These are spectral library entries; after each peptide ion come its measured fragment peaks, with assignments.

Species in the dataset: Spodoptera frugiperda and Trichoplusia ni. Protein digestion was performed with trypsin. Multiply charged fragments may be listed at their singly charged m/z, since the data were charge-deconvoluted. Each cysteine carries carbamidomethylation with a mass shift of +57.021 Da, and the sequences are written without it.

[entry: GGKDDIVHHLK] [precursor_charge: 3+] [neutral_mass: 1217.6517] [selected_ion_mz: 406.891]
m/z (Th), int, ion
129.10, 1000, y1-H2O
130.09, 84, y1-NH3
147.11, 200, y1
147.39, 44, 
147.41, 209, 
147.42, 73, 
160.80, 41, 
175.12, 42, 
178.21, 119, 
186.12, 60, 
187.14, 53, 
218.52, 51, 
226.16, 70, 
251.15, 194, 
258.10, 75, 
275.13, 286, 
370.20, 60, 
397.26, 112, y3
473.20, 356, b5
488.76, 74, y8 2+
534.32, 297, y4
586.28, 115, b6
794.42, 58, a8
822.40, 114, b8
Confidence: near certain

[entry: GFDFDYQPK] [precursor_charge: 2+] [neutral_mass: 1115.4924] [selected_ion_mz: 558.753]
m/z (Th), int, ion
120.08, 507, immonium F
121.78, 18, 
129.10, 100, y1-H2O
130.09, 23, y1-NH3
132.47, 17, 
136.08, 48, immonium Y
144.51, 19, 
147.11, 82, y1
157.56, 20, 
175.12, 22, 
177.10, 1000, a2
178.21, 26, 
187.14, 45, 
197.58, 19, 
201.12, 46, 
205.10, 281, b2
215.14, 36, 
226.16, 33, y2-H2O
233.16, 139, 
235.11, 165, int(FD-CO)
242.15, 21, 
244.17, 473, y2
261.16, 91, 
263.10, 123, int(FD)
292.13, 37, a3
320.12, 138, b3
346.21, 29, 
348.19, 49, 
354.22, 49, y3-H2O
355.20, 82, y3-NH3
372.22, 35, y3
378.13, 161, int(DFD)
385.73, 44, 
468.42, 25, 
515.38, 37, 
522.68, 27, 
535.29, 153, y4
542.20, 32, 
632.38, 28, 
633.38, 51, 
634.38, 87, 
640.33, 33, 
650.31, 285, y5
669.24, 31, 
688.38, 31, 
770.44, 127, 
797.38, 354, y6
857.47, 227, 
901.50, 75, 
912.41, 665, y7
1004.54, 36, 
Confidence: near certain

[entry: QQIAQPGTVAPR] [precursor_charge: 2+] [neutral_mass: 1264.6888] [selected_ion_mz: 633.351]
m/z (Th), int, ion
129.07, 31, 
133.70, 24, 
146.09, 36, 
175.12, 121, y1
200.24, 25, 
239.11, 62, b2-H2O
240.10, 127, b2-NH3
257.13, 179, b2
272.17, 33, y2
286.15, 38, 
325.19, 100, 
343.21, 58, y3
352.20, 46, b3-H2O
353.18, 305, b3-NH3
356.19, 190, 
423.23, 41, b4-H2O
424.22, 111, b4-NH3
543.19, 159, 
589.30, 177, 
600.34, 43, y6
616.31, 61, 
697.40, 1000, y7
782.36, 35, 
808.43, 43, y8-NH3
825.45, 192, y8
896.49, 562, y9
1009.58, 433, y10
1229.64, 96, 
1247.70, 473, 
Confidence: near certain

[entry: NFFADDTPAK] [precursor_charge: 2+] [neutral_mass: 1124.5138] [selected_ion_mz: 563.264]
m/z (Th), int, ion
120.08, 466, immonium F
129.10, 86, y1-H2O
144.09, 50, 
147.11, 72, y1
147.38, 44, 
147.40, 232, 
147.42, 130, 
147.44, 49, 
147.59, 60, 
181.93, 48, 
198.12, 229, 
217.10, 190, 
226.12, 443, 
234.12, 901, a2
245.09, 80, b2-NH3
262.12, 118, b2
267.41, 50, 
315.20, 605, y3
378.92, 68, 
391.04, 52, 
409.19, 108, b3
416.25, 183, y4
462.50, 73, 
475.00, 153, 
498.26, 74, 
549.29, 67, 
595.32, 85, 
646.30, 89, y6
674.36, 80, 
692.38, 857, 
717.34, 724, y7
724.45, 75, 
864.41, 1000, y8
866.43, 86, 
902.51, 781, 
Confidence: near certain

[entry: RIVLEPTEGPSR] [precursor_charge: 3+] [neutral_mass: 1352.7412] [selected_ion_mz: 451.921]
m/z (Th), int, ion
120.08, 12, 
130.05, 16, 
136.08, 10, 
141.10, 24, 
153.10, 12, 
157.11, 17, y1-H2O
158.09, 11, y1-NH3
171.11, 62, int(PT-CO)
175.12, 60, y1
180.11, 28, y3 2+
181.10, 43, int(PT-H2O)
199.11, 36, int(PT)
209.09, 14, 
213.09, 17, 
225.17, 19, 
243.13, 13, int(LE)
262.15, 28, y2
270.19, 25, b2
272.18, 14, 
282.14, 16, 
310.14, 25, 
341.27, 44, a3
342.18, 33, y3-NH3
352.23, 12, b3-NH3
359.20, 113, y3
368.28, 14, 
369.26, 263, b3
398.21, 11, y4-H2O
399.20, 37, y4-NH3
416.23, 516, y4
426.22, 23, 
433.91, 12, 
454.35, 147, a4
465.32, 17, b4-NH3
482.35, 520, b4
527.26, 88, y5-H2O
539.30, 21, 
545.27, 383, y5
566.37, 15, 
583.39, 301, a5
593.38, 20, b5-H2O
594.36, 28, b5-NH3
604.29, 47, 
611.39, 1000, b5
612.29, 10, 
628.30, 43, y6-H2O
638.29, 15, 
646.32, 297, y6
655.30, 10, 
656.30, 244, 
675.34, 19, 
725.36, 261, y7-H2O
743.37, 410, y7
763.49, 22, 
765.46, 17, 
773.46, 10, 
781.50, 21, a7
790.37, 44, 
791.48, 97, b7-H2O
809.49, 37, b7
836.39, 35, 
854.40, 28, y8-H2O
874.51, 17, 
892.53, 22, 
1300.71, 14, 
1317.73, 50, 
1335.74, 63, 
Confidence: near certain